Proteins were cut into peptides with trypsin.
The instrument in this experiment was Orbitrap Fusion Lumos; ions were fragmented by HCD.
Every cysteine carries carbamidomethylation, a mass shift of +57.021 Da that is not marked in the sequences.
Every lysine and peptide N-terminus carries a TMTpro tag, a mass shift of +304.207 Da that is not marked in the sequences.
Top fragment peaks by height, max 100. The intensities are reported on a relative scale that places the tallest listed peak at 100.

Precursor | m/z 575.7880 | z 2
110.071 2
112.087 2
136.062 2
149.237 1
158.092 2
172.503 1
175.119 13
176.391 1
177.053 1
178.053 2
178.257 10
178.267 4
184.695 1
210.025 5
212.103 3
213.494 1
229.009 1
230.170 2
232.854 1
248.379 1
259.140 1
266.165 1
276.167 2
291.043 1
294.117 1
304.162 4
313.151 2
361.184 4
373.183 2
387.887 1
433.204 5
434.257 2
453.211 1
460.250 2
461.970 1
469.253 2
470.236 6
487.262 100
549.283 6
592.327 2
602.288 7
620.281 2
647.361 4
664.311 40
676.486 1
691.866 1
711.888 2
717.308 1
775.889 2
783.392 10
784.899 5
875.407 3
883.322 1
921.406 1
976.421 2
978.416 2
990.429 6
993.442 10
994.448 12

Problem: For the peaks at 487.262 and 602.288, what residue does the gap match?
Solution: The gap comes to 115.026. The residue that fits is aspartate (D), residue mass 115.027.

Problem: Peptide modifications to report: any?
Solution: No modifications to list.

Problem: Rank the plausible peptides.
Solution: EDDPNTR, probability 99%

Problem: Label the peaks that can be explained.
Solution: imm R-NH3 at 112.087; y1-NH3 at 158.092; y1 at 175.119; internal PN at 212.103; y2-NH3 at 259.140; y2 at 276.167; internal PNT at 313.151; y3-NH3 at 373.183; b1 at 434.257; y4-H2O at 469.253; y4-NH3 at 470.236; y4 at 487.262; b2 at 549.283; y5 at 602.288; b3 at 664.311; b5 at 875.407

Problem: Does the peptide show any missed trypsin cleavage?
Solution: No.

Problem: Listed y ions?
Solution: y1, y2, y4 and y5.

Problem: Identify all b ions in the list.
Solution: b1, b2, b3 and b5.

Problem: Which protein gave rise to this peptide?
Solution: Complement C1s-1 subcomponent (C1s1, Q8CG14), residues 517 to 523.